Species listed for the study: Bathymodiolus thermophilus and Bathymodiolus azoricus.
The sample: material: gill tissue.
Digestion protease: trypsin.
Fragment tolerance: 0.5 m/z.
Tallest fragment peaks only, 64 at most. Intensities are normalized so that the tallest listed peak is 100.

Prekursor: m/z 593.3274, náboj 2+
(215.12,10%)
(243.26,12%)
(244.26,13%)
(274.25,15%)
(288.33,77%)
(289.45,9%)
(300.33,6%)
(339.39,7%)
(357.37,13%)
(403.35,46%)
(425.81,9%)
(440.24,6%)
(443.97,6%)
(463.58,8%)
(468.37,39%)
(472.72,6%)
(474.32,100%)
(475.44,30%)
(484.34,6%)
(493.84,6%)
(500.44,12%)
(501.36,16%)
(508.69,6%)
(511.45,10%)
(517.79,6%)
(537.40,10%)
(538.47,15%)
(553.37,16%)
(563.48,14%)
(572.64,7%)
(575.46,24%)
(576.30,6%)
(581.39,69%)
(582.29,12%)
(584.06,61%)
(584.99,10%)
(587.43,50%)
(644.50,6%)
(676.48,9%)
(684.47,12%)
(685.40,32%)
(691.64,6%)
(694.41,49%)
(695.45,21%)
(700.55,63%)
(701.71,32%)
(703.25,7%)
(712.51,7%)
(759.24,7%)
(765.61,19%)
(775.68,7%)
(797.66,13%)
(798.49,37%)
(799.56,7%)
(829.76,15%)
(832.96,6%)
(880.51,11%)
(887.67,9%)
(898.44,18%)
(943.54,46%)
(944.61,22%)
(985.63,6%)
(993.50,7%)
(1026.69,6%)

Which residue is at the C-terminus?
Arginine (R).

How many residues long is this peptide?
The peptide has 11 residues.

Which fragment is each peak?
215.12 a2
243.26 b2
288.33 y2
300.33 b3
339.39 b4-H2O
357.37 b4
403.35 y3
443.97 y8++
474.32 y4
475.44 y4 M+1
581.39 b6-H2O
582.29 b6-H2O M+1
584.06 precursor-H2O++
587.43 y5
684.47 a7
694.41 b7-H2O
695.45 b7-H2O M+1
700.55 y6
701.71 y6 M+1
712.51 b7
880.51 b9-H2O
898.44 b9
943.54 y9
944.61 y9 M+1

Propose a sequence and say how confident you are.
EIGGELLADIR (prob. 99%)

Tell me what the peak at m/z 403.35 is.
What appears at m/z 403.35 is y3, namely the last 3 residues (DIR), charge 1+.

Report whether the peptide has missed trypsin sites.
It has none.

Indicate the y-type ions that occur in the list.
y2, y3, y4, y5, y6, y8 and y9.